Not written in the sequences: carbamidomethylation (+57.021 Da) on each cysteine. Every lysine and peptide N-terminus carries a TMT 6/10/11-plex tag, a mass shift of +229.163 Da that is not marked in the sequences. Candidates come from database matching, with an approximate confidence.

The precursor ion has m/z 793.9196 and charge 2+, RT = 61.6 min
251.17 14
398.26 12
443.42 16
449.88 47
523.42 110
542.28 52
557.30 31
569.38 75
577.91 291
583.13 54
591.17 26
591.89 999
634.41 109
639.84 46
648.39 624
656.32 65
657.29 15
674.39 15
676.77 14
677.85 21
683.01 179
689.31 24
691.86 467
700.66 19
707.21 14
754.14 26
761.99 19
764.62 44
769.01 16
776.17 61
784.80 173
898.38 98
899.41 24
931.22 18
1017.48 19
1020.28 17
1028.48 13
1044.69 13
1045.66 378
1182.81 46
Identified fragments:
542.28: y4
689.31: y5 +F
557.30: b3 +NVN
656.32: b4 +V
898.38: b6 +QN
1045.66: b7 +F
1182.81: b8 +H
591.89: b8^2+
648.39: b9^2+ +I
691.86: b10^2+ +S
683.01: b10-H2O^2+
784.80: precursor-H2O^2+
657.29: b4 M+1
899.41: b6 M+1
Proposed peptide: NVNVQNFHISW
ID confidence: near certain
Other candidates: nothing close
Modified residues: only the fixed ones
Calculated mass: 1585.8204 Da
Mass error: +2.7 ppm
Explained intensity: 74%
Cleavages seen: 7 of 10
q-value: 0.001
Organism: Homo sapiens
Measured neutral mass: 1585.825 Da
Specificity: one end was not made by the enzyme
Residues whose order the peaks leave open: N1-N3, Q5-N6

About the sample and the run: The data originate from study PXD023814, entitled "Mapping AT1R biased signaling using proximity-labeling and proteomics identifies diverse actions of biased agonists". The specimen is from Homo sapiens. Experimental condition: material: cells (streptavidin-enriched proximity-labeled proteins); genotype: doxycycline-inducible AT1R-APEX overexpression; extract: biotin-streptavidin enrichment; method: TMT multiplexed labeling, Orbitrap. Protease for the digest: trypsin. Fragmentation | CID. Fragment tolerance: 0.5 m/z.